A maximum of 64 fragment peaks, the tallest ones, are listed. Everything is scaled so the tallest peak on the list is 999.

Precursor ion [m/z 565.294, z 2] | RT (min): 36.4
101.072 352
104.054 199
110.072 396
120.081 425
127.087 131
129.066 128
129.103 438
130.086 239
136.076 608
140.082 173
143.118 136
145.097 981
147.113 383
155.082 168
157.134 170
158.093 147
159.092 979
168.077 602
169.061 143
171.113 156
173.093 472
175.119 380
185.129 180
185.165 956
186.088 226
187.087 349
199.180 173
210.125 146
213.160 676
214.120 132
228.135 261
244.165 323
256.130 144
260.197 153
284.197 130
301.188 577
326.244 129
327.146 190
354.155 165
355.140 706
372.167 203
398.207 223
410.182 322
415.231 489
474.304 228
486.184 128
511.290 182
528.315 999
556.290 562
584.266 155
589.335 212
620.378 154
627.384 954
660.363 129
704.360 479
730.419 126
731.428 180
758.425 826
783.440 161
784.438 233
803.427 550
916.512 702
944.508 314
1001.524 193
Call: QGWMVLNGPK
Confidence: confident, 99%
PTMs: none
Molecular formula: C51H80N14O13S
Measured neutral mass: 1128.573 Da
Order not shown by the fragments: none
Annotated peaks: 147.11 -> y1, 244.17 -> y2, 301.19 -> y3, 415.23 -> y4, 528.32 -> y5, 627.38 -> y6, 758.43 -> y7, 944.51 -> y8, 1001.52 -> y9, 186.09 -> b2, 372.17 -> b3, 129.10 -> y1-H2O, 130.09 -> y1-NH3, 398.21 -> y4-NH3, 511.29 -> y5-NH3, 168.08 -> b2-H2O, 169.06 -> b2-NH3, 354.16 -> b3-H2O, 355.14 -> b3-NH3, 486.18 -> b4-NH3, 584.27 -> b5-H2O, 101.07 -> a1, 158.09 -> a2, 556.29 -> parent-H2O++, 127.09 -> int GP-CO, 155.08 -> int GP, 185.17 -> int VL-CO, 213.16 -> int VL, 228.14 -> int LN, 104.05 -> Imm-M, 159.09 -> Imm-W

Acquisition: enzyme=trypsin. Instrument for these spectra: Q Exactive.